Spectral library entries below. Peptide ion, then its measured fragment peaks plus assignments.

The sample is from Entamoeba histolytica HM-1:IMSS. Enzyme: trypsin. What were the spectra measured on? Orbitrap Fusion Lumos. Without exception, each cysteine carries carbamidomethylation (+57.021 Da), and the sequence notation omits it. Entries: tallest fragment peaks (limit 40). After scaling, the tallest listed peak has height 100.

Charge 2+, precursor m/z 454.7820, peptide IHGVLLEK
102.0548 11 "immonium E"
110.0711 31 "immonium H"
120.0806 10
129.1021 29 "y1-H2O"
130.0861 19 "y1-NH3"
136.0756 7
147.1127 33 "y1"
166.0610 41
175.1189 7
178.1336 5
195.0876 4 "HG internal"
223.1553 17 "a2"
234.1236 19
240.1344 5
244.2131 5
251.1502 39 "b2"
258.1447 15 "y2-H2O"
270.1809 18 "GVL internal"
276.1557 13 "y2"
294.1561 5 "HGV internal"
297.1920 3
300.2031 4
308.1715 7 "b3"
379.2449 4 "a4"
383.2657 4 "GVLL internal"
389.2382 13 "y3"
398.2397 100 "y7^2+"
407.2399 16 "b4"
418.2221 7
437.2632 9
492.3293 5 "a5"
502.3228 8 "y4"
520.3232 20 "b5"
601.3920 3 "y5"
633.4090 6 "b6"
649.3656 12
658.4124 56 "y6"
705.3896 3
795.4720 9 "y7"
885.5112 4
Estimated probability: 99%

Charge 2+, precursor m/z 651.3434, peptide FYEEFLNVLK
136.0756 100 "immonium Y"
147.1126 19 "y1"
159.0916 5
183.1493 5
201.1236 11
226.1187 4
228.1346 7 "LN internal"
244.2134 17
259.0925 6 "EE internal"
260.1968 12 "y2"
261.1595 4 "FL internal"
265.1187 6 "YE-CO internal"
273.1347 5
283.1441 93 "a2"
293.1130 9 "YE internal"
300.2032 10
301.1299 8
311.1389 19 "b2"
327.2024 7 "LNV internal"
351.2029 4
355.0708 5
359.0284 15
359.2649 8 "y3"
375.2026 8 "FLN internal"
388.1507 4 "EEF-H2O internal"
406.1598 6 "EEF internal"
429.0892 5
440.1832 5 "b3"
473.3086 14 "y4"
586.3920 11 "y5"
603.3151 4
633.2853 6
691.3608 5
714.3470 5
732.3546 8
733.4593 18 "y6"
862.5016 23 "y7"
973.5349 7 "y8-H2O"
991.5449 48 "y8"
1154.6080 11 "y9"
Estimated probability: 99%

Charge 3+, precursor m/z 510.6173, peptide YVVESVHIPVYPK
171.1492 8 "VV-CO internal"
175.1187 6
187.1440 26
197.1285 9 "PV internal"
199.1442 5 "VV internal"
201.1235 12 "VE-CO internal"
223.1553 7 "HI-CO internal"
226.1552 12 "y2-H2O"
229.1183 11 "VE internal"
235.1442 100 "a2"
244.1656 68 "y2"
244.2131 18
251.1503 9 "HI internal"
263.1390 20 "b2"
298.1396 9 "VES-H2O internal"
300.2029 8
316.1499 7 "VES internal"
324.1663 6 "SVH internal"
360.1917 8 "PVY internal"
407.2295 17 "y3"
427.2504 11 "y7^2+"
453.2085 5 "ESVH internal"
520.3004 8 "y9^2+"
524.2829 8
552.2772 19
566.2934 13
584.8206 7 "y10^2+"
603.3498 44 "y5"
634.3563 15 "y11^2+"
637.3663 5
651.3461 5
665.3614 24
679.3777 6
716.4338 9 "y6"
764.4291 5
807.4349 20
853.4918 13 "y7"
861.4836 7
1024.5458 6 "b9"
1039.5919 6 "y9"
Estimated probability: 99%

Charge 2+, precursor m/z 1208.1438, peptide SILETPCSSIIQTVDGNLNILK
173.1286 39 "a2"
201.1235 52 "b2"
243.1341 43 "LE internal"
244.2133 10
258.0906 18 "PC internal"
260.1968 19 "y2"
314.2072 35 "b3"
326.1719 18 "LET-H2O internal"
344.1823 28 "LET internal"
345.1235 17 "PCS internal"
414.1444 14
432.1542 12 "PCSS internal"
443.2497 28 "b4"
487.3245 20 "y4"
526.2885 10 "b5-H2O"
527.2273 22
544.2978 16 "b5"
545.2388 23 "PCSSI internal"
600.4067 12 "y5"
658.3230 17 "PCSSII internal"
771.4719 46 "y7"
886.4985 46 "y8"
887.5130 18
927.9868 11 "y17-NH3^2+"
936.4977 24 "y17^2+"
936.9995 34 "y17^2+ isotope"
985.5656 12 "y9"
1086.6154 44 "y10"
1197.6478 29 "y11-NH3"
1214.6761 39 "y11"
1327.7563 56 "y12"
1440.8475 21 "y13"
1527.8759 15 "y14"
1614.9076 14 "y15"
1615.9038 16 "y15 isotope"
1775.9283 11
1855.9590 15
1871.9932 100 "y17"
1973.0183 11
1974.0474 16
Estimated probability: 99%

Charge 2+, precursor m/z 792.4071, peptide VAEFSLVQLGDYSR
171.1128 48 "b2"
175.1188 10 "y1"
187.1444 10
201.0870 16 "AE internal"
223.1554 29
226.1186 32
228.1345 10 "VQ internal"
235.1078 12 "FS internal"
244.2131 15
251.1502 33
261.1557 47
300.1554 35 "b3"
355.1612 13
374.2395 18
419.2238 12
425.2142 31 "y3"
445.2770 29
465.2457 27
483.7378 11
525.2560 10
584.3184 20
597.2624 46 "y5"
608.3402 31
612.3134 100
679.3764 30
710.3458 36 "y6"
821.3785 17 "y7-NH3"
837.4243 31
838.4051 76 "y7"
937.4727 87 "y8"
952.4924 18
966.4675 16
1049.5007 19
1050.5588 37 "y9"
1067.5146 16
1081.5333 10
1137.5881 72 "y10"
1195.5754 22
1284.6577 35 "y11"
1413.6987 15 "y12"
Estimated probability: 99%